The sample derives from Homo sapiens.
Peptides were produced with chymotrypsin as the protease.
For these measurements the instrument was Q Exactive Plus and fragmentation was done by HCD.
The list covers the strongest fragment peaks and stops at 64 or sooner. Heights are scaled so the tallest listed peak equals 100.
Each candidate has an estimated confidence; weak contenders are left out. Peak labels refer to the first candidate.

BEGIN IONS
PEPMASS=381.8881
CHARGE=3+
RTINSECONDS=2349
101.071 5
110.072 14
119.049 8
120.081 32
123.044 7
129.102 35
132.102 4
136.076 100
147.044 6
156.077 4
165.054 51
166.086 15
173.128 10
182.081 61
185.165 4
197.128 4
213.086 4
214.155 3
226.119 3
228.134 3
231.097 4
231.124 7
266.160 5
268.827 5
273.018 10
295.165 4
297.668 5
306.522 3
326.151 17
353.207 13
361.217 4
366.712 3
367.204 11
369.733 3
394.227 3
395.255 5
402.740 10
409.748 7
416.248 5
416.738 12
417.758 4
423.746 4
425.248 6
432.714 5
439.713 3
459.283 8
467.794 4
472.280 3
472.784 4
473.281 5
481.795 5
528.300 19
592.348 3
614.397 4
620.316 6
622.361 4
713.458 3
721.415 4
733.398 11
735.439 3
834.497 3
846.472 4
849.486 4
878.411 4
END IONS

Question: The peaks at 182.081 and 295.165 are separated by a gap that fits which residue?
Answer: Between the peaks lies a gap of 113.084, matching leucine or isoleucine (L/I), for which the residue mass is 113.084.

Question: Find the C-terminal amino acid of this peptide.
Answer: It is tyrosine (Y).

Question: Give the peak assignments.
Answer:
ion	m/z
imm(Y)	136.08
y1	182.08
imm(H)	110.07
b7-NH3²⁺	416.74
b7²⁺	425.25
imm(Q)	101.07
b7-H2O²⁺	416.25
b8-NH3²⁺	473.28
b2	266.16
b8²⁺	481.80
y2	295.17
b5	622.36
b8-H2O²⁺	472.78
b7	849.49
b6²⁺	361.22

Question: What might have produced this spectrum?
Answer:
* KHDKLVQLY	near certain

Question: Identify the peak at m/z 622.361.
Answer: m/z: 622.361 | Ion: b5 | Description: the first 5 residues (KHDKL), charge 1+

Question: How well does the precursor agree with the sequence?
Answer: That is an error of -2.0 ppm, since the calculated m/z is 381.8889.

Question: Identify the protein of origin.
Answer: Tyrosine-protein kinase Fyn (FYN, P06241), residues 322 to 330.

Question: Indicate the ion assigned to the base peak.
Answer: The identity of the m/z 136.076 peak is imm(Y): the immonium ion of tyrosine.